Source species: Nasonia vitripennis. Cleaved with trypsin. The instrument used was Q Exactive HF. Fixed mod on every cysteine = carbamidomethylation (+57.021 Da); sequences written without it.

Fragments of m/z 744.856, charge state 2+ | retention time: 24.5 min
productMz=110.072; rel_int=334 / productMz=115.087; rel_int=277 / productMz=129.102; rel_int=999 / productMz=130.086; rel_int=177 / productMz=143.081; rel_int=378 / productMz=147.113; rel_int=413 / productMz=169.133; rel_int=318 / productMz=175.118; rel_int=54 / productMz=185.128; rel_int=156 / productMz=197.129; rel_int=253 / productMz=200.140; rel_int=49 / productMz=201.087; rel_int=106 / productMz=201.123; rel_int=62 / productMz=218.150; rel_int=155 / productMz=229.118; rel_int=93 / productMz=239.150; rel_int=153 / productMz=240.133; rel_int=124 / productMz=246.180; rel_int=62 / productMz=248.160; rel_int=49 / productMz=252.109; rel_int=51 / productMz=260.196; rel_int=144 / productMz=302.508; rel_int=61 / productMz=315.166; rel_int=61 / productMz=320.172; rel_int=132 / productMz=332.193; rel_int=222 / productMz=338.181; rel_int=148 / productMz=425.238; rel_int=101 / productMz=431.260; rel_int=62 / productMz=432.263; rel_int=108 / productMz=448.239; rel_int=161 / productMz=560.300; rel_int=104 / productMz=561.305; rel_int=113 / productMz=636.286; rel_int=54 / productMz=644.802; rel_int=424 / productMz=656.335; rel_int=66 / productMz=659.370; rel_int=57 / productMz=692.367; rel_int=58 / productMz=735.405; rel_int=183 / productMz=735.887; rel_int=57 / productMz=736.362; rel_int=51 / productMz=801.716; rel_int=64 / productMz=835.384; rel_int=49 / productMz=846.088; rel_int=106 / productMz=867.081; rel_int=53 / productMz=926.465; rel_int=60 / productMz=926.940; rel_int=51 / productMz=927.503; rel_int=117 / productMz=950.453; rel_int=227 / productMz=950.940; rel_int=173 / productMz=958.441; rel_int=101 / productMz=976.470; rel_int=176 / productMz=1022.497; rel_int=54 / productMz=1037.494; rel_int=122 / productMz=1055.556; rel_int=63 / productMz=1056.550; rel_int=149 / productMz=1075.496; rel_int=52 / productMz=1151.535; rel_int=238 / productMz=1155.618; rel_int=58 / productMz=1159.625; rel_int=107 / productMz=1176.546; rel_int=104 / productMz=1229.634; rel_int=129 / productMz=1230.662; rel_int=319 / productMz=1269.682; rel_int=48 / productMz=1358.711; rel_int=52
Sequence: SIHNSSNCSLELK
Reliability: very strong, 99%
Formula: C60H101N19O23S
Explained intensity: 37%
Backbone bonds with an ion: 6 of 12
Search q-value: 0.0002
Source protein: C3H1-type domain-containing protein (100115800, A0A7M7ITN3)
Taxon: Nasonia vitripennis
Observed mass: 1487.697 Da
Fragment annotation:
productMz=110.072; rel_int=334; id=imm(H) / productMz=115.087; rel_int=277; id=? / productMz=129.102; rel_int=999; id=y1-H2O / productMz=130.086; rel_int=177; id=y1-NH3 / productMz=143.081; rel_int=378; id=? / productMz=147.113; rel_int=413; id=y1 / productMz=169.133; rel_int=318; id=? / productMz=175.118; rel_int=54; id=? / productMz=185.128; rel_int=156; id=? / productMz=197.129; rel_int=253; id=? / productMz=200.140; rel_int=49; id=? / productMz=201.087; rel_int=106; id=? / productMz=201.123; rel_int=62; id=b2 / productMz=218.150; rel_int=155; id=? / productMz=229.118; rel_int=93; id=? / productMz=239.150; rel_int=153; id=? / productMz=240.133; rel_int=124; id=? / productMz=246.180; rel_int=62; id=? / productMz=248.160; rel_int=49; id=? / productMz=252.109; rel_int=51; id=? / productMz=260.196; rel_int=144; id=y2 / productMz=302.508; rel_int=61; id=? / productMz=315.166; rel_int=61; id=? / productMz=320.172; rel_int=132; id=b3-H2O / productMz=332.193; rel_int=222; id=? / productMz=338.181; rel_int=148; id=b3 / productMz=425.238; rel_int=101; id=? / productMz=431.260; rel_int=62; id=? / productMz=432.263; rel_int=108; id=? / productMz=448.239; rel_int=161; id=? / productMz=560.300; rel_int=104; id=? / productMz=561.305; rel_int=113; id=? / productMz=636.286; rel_int=54; id=y11-NH3++ / productMz=644.802; rel_int=424; id=y11++ / productMz=656.335; rel_int=66; id=? / productMz=659.370; rel_int=57; id=? / productMz=692.367; rel_int=58; id=? / productMz=735.405; rel_int=183; id=? / productMz=735.887; rel_int=57; id=? / productMz=736.362; rel_int=51; id=? / productMz=801.716; rel_int=64; id=? / productMz=835.384; rel_int=49; id=? / productMz=846.088; rel_int=106; id=? / productMz=867.081; rel_int=53; id=? / productMz=926.465; rel_int=60; id=? / productMz=926.940; rel_int=51; id=? / productMz=927.503; rel_int=117; id=? / productMz=950.453; rel_int=227; id=y8 / productMz=950.940; rel_int=173; id=? / productMz=958.441; rel_int=101; id=? / productMz=976.470; rel_int=176; id=? / productMz=1022.497; rel_int=54; id=? / productMz=1037.494; rel_int=122; id=y9 / productMz=1055.556; rel_int=63; id=? / productMz=1056.550; rel_int=149; id=? / productMz=1075.496; rel_int=52; id=? / productMz=1151.535; rel_int=238; id=y10 / productMz=1155.618; rel_int=58; id=? / productMz=1159.625; rel_int=107; id=? / productMz=1176.546; rel_int=104; id=? / productMz=1229.634; rel_int=129; id=? / productMz=1230.662; rel_int=319; id=? / productMz=1269.682; rel_int=48; id=? / productMz=1358.711; rel_int=52; id=?